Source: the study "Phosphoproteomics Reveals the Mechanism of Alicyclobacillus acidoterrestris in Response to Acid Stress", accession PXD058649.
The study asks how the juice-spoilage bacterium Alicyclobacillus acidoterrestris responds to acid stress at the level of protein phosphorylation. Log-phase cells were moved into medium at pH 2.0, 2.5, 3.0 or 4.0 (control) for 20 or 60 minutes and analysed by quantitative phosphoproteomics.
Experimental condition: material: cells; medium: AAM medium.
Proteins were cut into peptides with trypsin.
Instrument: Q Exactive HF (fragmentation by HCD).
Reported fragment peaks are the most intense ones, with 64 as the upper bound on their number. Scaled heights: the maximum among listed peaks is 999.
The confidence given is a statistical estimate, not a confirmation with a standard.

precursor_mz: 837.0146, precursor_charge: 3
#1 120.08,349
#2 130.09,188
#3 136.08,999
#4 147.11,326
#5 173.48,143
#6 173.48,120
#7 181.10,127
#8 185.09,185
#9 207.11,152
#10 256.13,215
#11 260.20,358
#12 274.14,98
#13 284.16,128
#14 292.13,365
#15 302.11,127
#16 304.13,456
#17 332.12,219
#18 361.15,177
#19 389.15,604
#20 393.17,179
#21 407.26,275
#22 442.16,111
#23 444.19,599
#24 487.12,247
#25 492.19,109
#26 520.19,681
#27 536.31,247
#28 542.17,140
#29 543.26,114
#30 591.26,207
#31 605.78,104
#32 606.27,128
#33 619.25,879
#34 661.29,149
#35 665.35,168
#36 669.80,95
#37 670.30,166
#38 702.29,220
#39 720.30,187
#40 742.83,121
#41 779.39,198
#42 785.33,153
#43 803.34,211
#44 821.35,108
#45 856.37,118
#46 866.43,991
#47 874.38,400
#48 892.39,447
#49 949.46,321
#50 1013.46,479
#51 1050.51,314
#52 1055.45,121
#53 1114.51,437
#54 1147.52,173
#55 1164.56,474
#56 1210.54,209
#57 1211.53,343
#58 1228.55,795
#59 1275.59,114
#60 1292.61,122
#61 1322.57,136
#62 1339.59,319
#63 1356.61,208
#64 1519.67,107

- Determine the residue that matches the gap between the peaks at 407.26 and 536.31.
  For a gap of 129.05, the match is glutamate (E), with residue mass 129.04.

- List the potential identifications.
  DS(ph)FGMVTTAYQNTM(ox)SNEEFLK (99%)

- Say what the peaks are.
    120.08 Imm-F
  130.09 y1-17
  136.08 Imm-Y
  147.11 y1
  256.13 internal TTA-18
  260.20 y2
  274.14 internal TTA
  292.13 internal YQ
  332.12 b3-98
  389.15 b4-98
  407.26 y3
  487.12 b4
  520.19 b5-98
  536.31 y4
  605.78 y10-18^2
  606.27 y10-17^2
  619.25 b6-98
  665.35 y5
  669.80 y11-18^2
  720.30 b7-98
  779.39 y6
  821.35 b8-98
  866.43 y7
  892.39 b9-98
  949.46 y8-64
  1013.46 y8
  1050.51 y9-64
  1055.45 b10-98
  1114.51 y9
  1164.56 y10-64
  1210.54 y10-18
  1211.53 y10-17
  1228.55 y10
  1292.61 y11-64
  1339.59 y11-17
  1356.61 y11
  1519.67 y12

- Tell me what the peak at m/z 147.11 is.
  The peak at m/z 147.11 is y1: the last residue (K), charge 1+.

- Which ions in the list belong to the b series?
  b4.

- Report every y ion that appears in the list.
  y1, y2, y3, y4, y5, y6, y7, y8, y9, y10, y11 and y12.